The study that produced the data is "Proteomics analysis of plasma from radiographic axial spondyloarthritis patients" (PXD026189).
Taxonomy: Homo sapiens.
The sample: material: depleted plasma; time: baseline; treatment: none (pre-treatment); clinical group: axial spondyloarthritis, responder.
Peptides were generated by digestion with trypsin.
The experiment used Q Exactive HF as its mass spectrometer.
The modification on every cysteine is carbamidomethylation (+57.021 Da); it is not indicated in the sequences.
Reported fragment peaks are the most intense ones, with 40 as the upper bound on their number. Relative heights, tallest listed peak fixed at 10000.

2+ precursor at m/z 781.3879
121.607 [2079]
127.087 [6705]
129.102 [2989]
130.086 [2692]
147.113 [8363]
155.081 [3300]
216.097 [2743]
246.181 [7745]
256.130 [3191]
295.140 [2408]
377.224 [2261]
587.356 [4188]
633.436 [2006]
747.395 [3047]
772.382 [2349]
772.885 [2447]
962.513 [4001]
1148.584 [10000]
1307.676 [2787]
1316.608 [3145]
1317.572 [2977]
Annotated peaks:
147.113	y1
246.181	y2
377.224	y3
587.356	y5
747.395	y6
962.513	y8
1148.584	y10
155.081	b2
256.130	b3
1316.608	b13
129.102	y1-18
130.086	y1-17
295.140	b4-18
127.087	a2
772.382	precursor-18^2
772.885	precursor-17^2
216.097	int(GTG)
Possible identities:
#1 GPTGTGESKCPLMVK [0.99]
Modifications: only the fixed ones; Calculated mass: 1560.7640 Da; Share of listed intensity explained: 88%; Backbone bonds with an ion: 9 of 14; Organism: Homo sapiens; Observed mass: 1560.761 Da